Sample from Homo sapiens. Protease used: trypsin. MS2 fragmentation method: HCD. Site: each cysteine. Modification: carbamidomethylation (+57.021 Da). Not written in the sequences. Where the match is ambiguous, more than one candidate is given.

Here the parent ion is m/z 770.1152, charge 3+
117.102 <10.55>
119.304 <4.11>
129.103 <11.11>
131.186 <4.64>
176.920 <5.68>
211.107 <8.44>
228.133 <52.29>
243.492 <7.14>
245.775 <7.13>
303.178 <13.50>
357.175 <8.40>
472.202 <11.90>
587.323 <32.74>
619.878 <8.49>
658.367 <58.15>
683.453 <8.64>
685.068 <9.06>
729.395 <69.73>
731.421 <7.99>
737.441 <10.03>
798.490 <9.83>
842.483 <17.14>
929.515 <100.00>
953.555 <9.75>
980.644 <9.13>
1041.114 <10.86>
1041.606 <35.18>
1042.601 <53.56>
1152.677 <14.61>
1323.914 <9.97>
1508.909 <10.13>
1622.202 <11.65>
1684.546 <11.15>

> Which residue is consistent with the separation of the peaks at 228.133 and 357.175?
Measured gap 129.042 versus residue mass 129.043: a match to glutamate (E).

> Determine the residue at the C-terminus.
Arginine [R].

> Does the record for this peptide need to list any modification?
The answer is no.

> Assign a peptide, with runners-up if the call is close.
VQEDIKALKQLLSLAANGIQR
How sure: almost certain

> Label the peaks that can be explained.
| m/z | ion |
|---|---|
| 211.107 | b2-NH3 |
| 228.133 | b2 |
| 303.178 | y2 |
| 357.175 | b3 |
| 472.202 | b4 |
| 587.323 | y5 |
| 658.367 | y6 |
| 729.395 | y7 |
| 798.490 | y15^2+ |
| 842.483 | y8 |
| 929.515 | y9 |
| 1041.114 | y19^2+ |
| 1042.601 | y10 |

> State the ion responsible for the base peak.
The peak at m/z 929.515 is the ion y9, which here means the last 9 residues (SLAANGIQR), charge 1+.